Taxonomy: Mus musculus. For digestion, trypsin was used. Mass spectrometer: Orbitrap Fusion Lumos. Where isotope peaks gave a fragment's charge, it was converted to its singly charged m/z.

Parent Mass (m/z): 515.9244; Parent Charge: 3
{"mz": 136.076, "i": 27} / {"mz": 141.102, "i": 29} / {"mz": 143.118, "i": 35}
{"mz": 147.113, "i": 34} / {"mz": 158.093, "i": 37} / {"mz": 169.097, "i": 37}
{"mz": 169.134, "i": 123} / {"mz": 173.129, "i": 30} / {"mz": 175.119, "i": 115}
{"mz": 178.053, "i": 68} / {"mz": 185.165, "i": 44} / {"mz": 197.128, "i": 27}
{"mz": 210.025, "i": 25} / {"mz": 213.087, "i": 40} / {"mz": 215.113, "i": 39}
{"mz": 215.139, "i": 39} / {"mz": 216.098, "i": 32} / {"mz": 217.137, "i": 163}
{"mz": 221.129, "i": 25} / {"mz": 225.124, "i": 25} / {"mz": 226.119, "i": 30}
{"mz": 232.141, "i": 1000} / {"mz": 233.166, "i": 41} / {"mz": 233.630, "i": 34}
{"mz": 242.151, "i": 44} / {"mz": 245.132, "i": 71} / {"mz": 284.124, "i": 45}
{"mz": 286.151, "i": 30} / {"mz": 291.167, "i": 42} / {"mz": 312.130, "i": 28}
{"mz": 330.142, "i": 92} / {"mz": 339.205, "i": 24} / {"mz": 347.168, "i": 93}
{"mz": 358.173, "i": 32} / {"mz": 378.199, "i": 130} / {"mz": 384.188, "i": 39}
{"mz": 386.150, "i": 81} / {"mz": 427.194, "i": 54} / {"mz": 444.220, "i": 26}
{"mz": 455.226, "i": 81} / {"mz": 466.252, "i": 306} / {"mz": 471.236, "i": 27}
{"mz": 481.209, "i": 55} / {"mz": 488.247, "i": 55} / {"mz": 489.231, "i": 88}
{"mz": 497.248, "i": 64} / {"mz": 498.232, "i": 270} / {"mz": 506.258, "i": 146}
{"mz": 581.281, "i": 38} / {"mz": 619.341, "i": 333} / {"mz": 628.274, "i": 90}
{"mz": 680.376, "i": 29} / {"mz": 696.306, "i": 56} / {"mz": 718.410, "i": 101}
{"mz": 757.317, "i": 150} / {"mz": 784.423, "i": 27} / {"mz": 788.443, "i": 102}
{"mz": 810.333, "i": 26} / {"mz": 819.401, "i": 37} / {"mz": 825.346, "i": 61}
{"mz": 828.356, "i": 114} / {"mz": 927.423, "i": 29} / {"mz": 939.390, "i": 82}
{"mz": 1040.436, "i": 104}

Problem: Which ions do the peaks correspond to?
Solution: y1 = 147.113, y3 = 291.167, y4 = 378.199, y5 = 506.258, y6 = 619.341, y7 = 718.410, b3 = 386.150, b5 = 628.274, b6 = 757.317, b7 = 828.356, b8 = 927.423, y5-H2O = 488.247, y5-NH3 = 489.231, internal PQI = 339.205

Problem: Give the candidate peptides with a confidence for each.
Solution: C[Carbamidomethyl]PQIEEAVIQSGSK, probability 0.99

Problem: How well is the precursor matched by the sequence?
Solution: The expected m/z is 515.9241, making the error +0.6 ppm.

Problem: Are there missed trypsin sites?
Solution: Count: 0.

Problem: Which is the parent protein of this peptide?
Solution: Guanine nucleotide-binding protein-like 3 (Gnl3, Q8CI11), residues 156 to 169.